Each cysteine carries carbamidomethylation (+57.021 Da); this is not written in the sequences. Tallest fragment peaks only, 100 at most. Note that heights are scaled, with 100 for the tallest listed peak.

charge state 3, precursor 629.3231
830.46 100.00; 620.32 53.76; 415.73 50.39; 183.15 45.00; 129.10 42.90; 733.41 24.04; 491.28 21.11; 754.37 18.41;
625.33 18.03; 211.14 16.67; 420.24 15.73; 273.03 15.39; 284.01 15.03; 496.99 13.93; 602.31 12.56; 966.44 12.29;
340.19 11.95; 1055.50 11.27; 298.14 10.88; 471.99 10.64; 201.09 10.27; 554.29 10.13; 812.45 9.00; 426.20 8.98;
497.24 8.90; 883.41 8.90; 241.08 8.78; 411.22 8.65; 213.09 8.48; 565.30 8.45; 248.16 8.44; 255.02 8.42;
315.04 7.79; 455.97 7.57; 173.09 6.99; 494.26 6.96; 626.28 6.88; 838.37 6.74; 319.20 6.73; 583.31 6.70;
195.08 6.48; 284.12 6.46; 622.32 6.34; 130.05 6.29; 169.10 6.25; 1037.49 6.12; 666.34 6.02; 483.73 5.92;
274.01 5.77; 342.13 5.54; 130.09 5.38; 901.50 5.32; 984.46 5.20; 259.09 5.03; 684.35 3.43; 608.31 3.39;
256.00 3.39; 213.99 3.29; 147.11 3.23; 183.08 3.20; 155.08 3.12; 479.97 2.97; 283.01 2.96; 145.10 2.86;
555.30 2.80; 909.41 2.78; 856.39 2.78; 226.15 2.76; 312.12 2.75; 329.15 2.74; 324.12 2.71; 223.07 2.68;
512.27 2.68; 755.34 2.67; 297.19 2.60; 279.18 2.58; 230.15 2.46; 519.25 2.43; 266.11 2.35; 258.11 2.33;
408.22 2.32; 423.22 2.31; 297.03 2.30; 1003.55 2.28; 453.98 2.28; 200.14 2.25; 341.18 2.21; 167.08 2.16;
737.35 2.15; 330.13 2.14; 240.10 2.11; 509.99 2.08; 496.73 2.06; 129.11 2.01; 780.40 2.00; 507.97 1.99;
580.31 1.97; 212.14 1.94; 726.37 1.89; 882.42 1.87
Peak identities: y(1)-H2O at 129.10, y(1)-NH3 at 130.09, internal TA-CO at 145.10, y(1) at 147.11, internal TA-H2O at 155.08, internal PA at 169.10, internal TA at 173.09, internal AE-H2O at 183.08, internal PI-CO at 183.15, internal AE at 201.09, internal PI at 211.14, b(2) at 226.15, y(2)-H2O at 230.15, internal EQ-H2O at 240.10, internal EE-H2O at 241.08, y(2) at 248.16, internal EQ at 258.11, internal EE at 259.09, b(3)-H2O at 279.18, b(3) at 297.19, internal PAE at 298.14, internal AEE-H2O at 312.12, y(3) at 319.20, internal AEQ at 329.15, internal AEE at 330.13, internal PIE at 340.19, b(4)-H2O at 408.22, internal APIE at 411.22, y(8)++ at 415.73, y(4) at 420.24, internal PAEQ at 426.20, b(9)-H2O++ at 483.73, y(5) at 491.28, internal PAEQA at 497.24, internal PIEAT at 512.27, b(10)-H2O++ at 519.25, b(5) at 554.29, internal PIEATA at 583.31, y(6)-H2O at 602.31, b(6)-NH3 at 608.31, y(6) at 620.32, b(6) at 625.33, internal PAEQAE at 626.28, a(7) at 726.37, y(7) at 733.41, b(7)-NH3 at 737.35, b(7) at 754.37, y(8)-H2O at 812.45, y(8) at 830.46, b(8) at 883.41, y(9) at 901.50, b(9)-H2O at 966.44, b(9) at 984.46, b(10)-H2O at 1037.49, b(10) at 1055.50
Likeliest peptide: KPAEQAEETAPIEATATK picked at isotope +1
Estimated confidence: high
Theoretical neutral mass: 1883.9476 Da | Protein match: Mitochondrial intermembrane space import and assembly protein 40 (CHCHD4, Q8N4Q1) | Location: 119-136 | Stretches of unproven order: K1-P2, E4-Q5

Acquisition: Organism(s): Homo sapiens. Proteins were proteolysed with trypsin. Acquired with HCD fragmentation.